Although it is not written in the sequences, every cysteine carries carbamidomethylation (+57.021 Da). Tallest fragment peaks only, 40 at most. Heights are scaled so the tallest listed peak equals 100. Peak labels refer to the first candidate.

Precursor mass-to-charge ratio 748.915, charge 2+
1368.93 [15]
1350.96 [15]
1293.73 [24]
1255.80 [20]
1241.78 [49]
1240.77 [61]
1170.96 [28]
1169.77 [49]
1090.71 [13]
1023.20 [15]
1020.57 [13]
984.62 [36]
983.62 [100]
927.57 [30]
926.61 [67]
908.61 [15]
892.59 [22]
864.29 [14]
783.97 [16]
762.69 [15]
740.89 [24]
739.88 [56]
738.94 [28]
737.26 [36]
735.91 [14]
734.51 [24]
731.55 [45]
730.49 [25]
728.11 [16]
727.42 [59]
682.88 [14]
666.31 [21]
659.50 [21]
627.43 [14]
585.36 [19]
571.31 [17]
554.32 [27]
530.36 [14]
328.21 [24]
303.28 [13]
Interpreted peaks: none made
Shortlist: no reliable match

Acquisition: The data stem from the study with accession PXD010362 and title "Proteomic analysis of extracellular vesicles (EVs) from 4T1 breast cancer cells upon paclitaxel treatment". Source species: Mus musculus. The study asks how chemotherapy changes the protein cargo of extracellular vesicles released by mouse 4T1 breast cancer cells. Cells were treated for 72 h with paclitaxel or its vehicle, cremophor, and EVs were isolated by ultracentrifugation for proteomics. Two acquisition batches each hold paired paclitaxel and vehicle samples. Recorded for this sample: strain: 4T1; material: extracellular vesicles; treatment: vehicle (cremophor); time: 72 h; medium: EV-depleted medium with 5% FBS. Acquired on LTQ Orbitrap Elite. Expect fragment mass errors of up to 0.5 m/z.